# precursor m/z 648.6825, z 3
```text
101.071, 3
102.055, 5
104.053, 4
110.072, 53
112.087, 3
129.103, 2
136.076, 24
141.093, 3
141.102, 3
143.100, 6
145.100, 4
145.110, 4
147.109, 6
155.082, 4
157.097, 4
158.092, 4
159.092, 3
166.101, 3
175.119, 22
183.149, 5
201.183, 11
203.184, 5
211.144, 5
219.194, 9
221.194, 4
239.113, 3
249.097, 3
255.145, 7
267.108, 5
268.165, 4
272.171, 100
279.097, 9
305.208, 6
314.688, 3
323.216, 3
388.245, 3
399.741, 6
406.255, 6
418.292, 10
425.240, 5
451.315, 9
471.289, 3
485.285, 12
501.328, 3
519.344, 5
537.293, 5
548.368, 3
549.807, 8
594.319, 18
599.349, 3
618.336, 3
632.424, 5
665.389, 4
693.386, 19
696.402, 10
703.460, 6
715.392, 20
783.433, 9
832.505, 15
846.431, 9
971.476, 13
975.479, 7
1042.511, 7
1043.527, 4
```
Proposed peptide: [iTRAQ8plex]-LTLAEHEMPGLMAAR
Reliability: 99%
Alternative assignments: nothing close
Modified residues: an iTRAQ 8-plex tag on the N-terminus
Molecular formula: C77[13C]7H142N23[15N]O24S2
Mass error: -1.0 ppm
Intensity explained: 35%
Specificity: one end was not made by the enzyme
Fragment assignments: [(175.12, "y(1)"), (618.34, "y(6)"), (715.39, "y(7)"), (846.43, "y(8)"), (975.48, "y(9)"), (418.29, "b(1)"), (519.34, "b(2)"), (632.42, "b(3)"), (703.46, "b(4)"), (832.51, "b(5)"), (485.29, "b(6)++"), (549.81, "b(7)++"), (158.09, "y(1)-NH3"), (501.33, "b(2)-H2O"), (268.17, "internal-PGL"), (102.06, "imm(E)"), (104.05, "imm(M)"), (110.07, "imm(H)"), (112.09, "imm(R-NH3)")]

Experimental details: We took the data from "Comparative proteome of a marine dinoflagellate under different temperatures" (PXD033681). Organism of origin: Prorocentrum donghaiense. The sample: material: cells; medium: K medium in filtered seawater (30 psu); itraq mix: 19, 22, 25 and 28 °C, two biological replicates each. Protein cleavage by trypsin. How were the spectra acquired? On Q Exactive, using HCD.